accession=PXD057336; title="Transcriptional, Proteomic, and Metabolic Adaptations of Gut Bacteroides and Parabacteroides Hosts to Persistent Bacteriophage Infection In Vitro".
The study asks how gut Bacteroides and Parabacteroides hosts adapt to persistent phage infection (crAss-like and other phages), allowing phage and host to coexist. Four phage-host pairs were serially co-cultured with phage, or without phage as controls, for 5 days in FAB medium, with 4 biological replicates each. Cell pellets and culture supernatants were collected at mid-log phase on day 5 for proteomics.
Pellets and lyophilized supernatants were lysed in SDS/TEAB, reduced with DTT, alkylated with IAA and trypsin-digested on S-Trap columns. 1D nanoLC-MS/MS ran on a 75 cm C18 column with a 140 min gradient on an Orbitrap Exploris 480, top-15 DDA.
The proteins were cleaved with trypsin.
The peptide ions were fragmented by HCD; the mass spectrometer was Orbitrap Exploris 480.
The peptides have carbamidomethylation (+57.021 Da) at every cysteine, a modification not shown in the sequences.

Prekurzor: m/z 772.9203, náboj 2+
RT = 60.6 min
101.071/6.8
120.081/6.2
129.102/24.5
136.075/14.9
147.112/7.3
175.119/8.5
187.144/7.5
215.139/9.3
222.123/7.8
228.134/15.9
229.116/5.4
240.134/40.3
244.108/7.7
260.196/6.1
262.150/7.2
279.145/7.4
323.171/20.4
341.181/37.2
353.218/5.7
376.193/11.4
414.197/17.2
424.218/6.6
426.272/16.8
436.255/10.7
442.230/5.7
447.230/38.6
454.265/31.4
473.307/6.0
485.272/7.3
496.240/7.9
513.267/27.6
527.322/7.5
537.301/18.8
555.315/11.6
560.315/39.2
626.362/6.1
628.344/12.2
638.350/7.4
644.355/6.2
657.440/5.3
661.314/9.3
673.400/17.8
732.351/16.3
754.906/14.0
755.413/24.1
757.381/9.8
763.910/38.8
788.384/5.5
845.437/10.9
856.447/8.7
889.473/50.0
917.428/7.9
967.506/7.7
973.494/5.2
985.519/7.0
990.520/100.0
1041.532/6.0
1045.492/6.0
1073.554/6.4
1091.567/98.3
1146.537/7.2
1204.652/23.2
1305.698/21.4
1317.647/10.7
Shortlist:
#1 (-17.03)-QKTLTTDTIIANSR: very strong
Modifications: cyclisation to pyroglutamate on the N-terminus
Molecular formula: C65H113N19O24
Theoretical neutral mass: 1543.8206 Da
Backbone bonds with an ion: 11 of 13
Residues the ladder does not order: Q1-K2, D7-T8
Fragment assignments:
  101.071 immonium Q
  175.119 y1
  187.144 internal-TL-28
  215.139 internal-TL
  222.123 b2-18
  240.134 b2
  262.150 y2
  323.171 b3-18
  341.181 b3
  376.193 y3
  426.272 a4
  436.255 b4-18
  447.230 y4
  454.265 b4
  537.301 b5-18
  555.315 b5
  560.315 y5
  638.350 b6-18
  673.400 y6
  763.910 p-18(2+)
  889.473 y8
  967.506 b9-18
  973.494 y9-17
  985.519 b9
  990.520 y9
  1073.554 y10-18
  1091.567 y10
  1204.652 y11
  1305.698 y12